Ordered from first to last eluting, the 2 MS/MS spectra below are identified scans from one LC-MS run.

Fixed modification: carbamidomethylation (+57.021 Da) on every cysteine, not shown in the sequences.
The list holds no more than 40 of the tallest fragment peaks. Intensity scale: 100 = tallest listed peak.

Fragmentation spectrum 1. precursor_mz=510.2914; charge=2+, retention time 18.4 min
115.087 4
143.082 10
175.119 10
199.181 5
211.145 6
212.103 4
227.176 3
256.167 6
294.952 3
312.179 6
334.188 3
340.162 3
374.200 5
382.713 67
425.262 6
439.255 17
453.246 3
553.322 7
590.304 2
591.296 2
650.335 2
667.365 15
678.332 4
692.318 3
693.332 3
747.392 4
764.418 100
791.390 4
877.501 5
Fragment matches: y6 764.42, y6++ 382.71, y7++ 439.26, y5 667.37, b2 143.08, y1 175.12, y4 553.32, y2 312.18, int(LP) 211.15, b3 256.17, y3 425.26, y6-NH3++ 374.20, y7 877.50, int(PN) 212.10, a2 115.09, y6-NH3 747.39, y5++ 334.19, int(PNQ) 340.16, int(LPNQ) 453.25, int(PNQLH) 590.30, y5-NH3 650.34
Rank 1: AALPNQLHR
Probability: 99%
Modified residues: none
Elemental formula: C44H74N16O12
Calculated mass: 1018.5672 Da
Intensity explained: 91%
Cleavages seen: 7 of 8
Protein's organism: Homo sapiens

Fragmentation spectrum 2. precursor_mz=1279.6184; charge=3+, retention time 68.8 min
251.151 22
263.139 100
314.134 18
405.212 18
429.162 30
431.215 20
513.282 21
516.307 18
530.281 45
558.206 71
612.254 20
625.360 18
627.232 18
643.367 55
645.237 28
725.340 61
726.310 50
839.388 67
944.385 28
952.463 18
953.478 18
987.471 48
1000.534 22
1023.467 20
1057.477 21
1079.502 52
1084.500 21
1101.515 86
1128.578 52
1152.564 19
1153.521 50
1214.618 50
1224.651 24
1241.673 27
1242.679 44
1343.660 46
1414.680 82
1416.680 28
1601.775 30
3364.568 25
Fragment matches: y2 263.14, y10 1101.52, y13 1414.68, int(PTDDE) 558.21, b6 643.37, b11 1128.58, y20++ 1079.50, y9 987.47, int(PTDD) 429.16, int(PTDDES) 645.24, b12 1241.67, b12-NH3 1224.65, int(HL) 251.15, b10 1000.53, y10-NH3 1084.50, y4 513.28, b4 431.22, b6-H2O 625.36, int(PTD) 314.13, int(QIY) 405.21
Rank 1: ITSELVSNGVQIYQFPTDDESVAEINGTMNAHLPF
Probability: 90%
Modified residues: none
Elemental formula: C169H258N42O58S
Calculated mass: 3835.8251 Da
Intensity explained: 55%
Cleavages seen: 11 of 34
Protein's organism: Homo sapiens

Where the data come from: Sample organism: Homo sapiens. Fragmentation technique: HCD.